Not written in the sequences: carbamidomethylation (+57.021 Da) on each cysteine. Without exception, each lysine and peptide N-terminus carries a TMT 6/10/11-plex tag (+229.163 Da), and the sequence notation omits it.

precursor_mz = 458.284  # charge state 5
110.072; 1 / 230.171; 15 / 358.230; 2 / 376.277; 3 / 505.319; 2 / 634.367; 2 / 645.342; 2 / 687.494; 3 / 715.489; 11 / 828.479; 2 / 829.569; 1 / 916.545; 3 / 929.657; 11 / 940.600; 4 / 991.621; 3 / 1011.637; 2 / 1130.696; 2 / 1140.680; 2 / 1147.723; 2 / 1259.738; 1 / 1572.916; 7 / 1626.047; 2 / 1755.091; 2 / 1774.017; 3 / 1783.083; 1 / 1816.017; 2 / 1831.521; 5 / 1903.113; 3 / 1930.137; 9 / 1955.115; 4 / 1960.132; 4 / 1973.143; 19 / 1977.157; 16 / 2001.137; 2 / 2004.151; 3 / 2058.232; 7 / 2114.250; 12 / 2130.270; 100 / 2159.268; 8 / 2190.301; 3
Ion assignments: 376.277: y(1) +K, 505.319: y(2) +E, 634.367: y(3) +E, 991.621: y(4) +K, 1147.723: y(5) +R, 1572.916: y(9), 358.230: b(1) +Q, 715.489: b(2) +K, 940.600: b(4) +PQ, 1011.637: b(5) +A, 1140.680: b(6) +E, 1783.083: b(9) +RKE, 1130.696: y(5)-NH3, 1259.738: y(6)-NH3, 687.494: a(2), 1755.091: a(9), 230.171: whole tag
Matches: {"QKPQAERKEEK": "99%"}
Mods: only the fixed ones; Molecular formula: C89[13C]16H179N23[15N]4O28; Explained intensity: 22%; Bonds covered: 9 of 10; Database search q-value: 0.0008; Protein match: Elongation factor 1-gamma (EEF1G, P26641); Protein positions: 242-252; Species: Homo sapiens; Residues whose order the peaks leave open: P3-Q4

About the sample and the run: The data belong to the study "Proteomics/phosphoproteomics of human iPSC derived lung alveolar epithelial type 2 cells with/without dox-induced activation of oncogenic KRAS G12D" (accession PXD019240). Origin (species): Homo sapiens. Sample details: strain: iPSC line with NKX2-1 GFP and SFTPC tdTomato reporters; material: iPSC-derived alveolar epithelial type 2 cells; genotype: doxycycline-inducible KRAS G12D in AAVS1; extract: whole proteome; tmt mix: doxycycline vs vehicle. Digest: trypsin. For these measurements the instrument was Q Exactive HF-X. The software merged each recognised isotope cluster into one peak at charge 1.